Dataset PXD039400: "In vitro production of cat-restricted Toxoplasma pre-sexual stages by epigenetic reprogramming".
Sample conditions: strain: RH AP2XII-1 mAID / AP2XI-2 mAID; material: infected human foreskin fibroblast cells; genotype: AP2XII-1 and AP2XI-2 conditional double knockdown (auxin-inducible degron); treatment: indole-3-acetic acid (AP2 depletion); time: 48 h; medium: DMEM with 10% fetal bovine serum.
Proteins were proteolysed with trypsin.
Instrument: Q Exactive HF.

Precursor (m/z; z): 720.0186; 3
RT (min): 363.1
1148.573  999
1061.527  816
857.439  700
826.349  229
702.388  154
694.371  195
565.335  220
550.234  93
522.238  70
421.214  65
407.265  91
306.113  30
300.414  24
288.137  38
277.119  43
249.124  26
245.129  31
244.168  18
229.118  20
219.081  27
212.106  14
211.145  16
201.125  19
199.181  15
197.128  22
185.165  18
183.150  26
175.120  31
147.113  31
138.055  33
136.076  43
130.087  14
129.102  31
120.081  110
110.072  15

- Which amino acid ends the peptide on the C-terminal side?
  K, that is, lysine.

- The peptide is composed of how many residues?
  Residue count: 19.

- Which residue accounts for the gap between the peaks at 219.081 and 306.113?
  The residue matching the gap of 87.032 is serine (S), residue mass 87.032.

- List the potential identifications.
  AM(ox)SPFFEALSGFYEGTFLK
Assignment confidence: highly likely, 90%

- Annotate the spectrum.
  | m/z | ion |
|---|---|
| 120.08 | F immonium |
| 129.10 | y1-H2O |
| 130.09 | y1-NH3 |
| 136.08 | Y immonium |
| 147.11 | y1 |
| 201.13 | LS internal |
| 219.08 | b2 |
| 245.13 | PF internal |
| 249.12 | TF internal |
| 277.12 | FE internal |
| 306.11 | b3 |
| 407.27 | y3 |
| 522.24 | a5 |
| 550.23 | b5 |
| 565.34 | y5 |
| 694.37 | y6 |
| 826.35 | b7 |
| 857.44 | y7 |
| 1061.53 | y9 |
| 1148.57 | y10 |

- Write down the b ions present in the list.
  b2, b3, b5 and b7.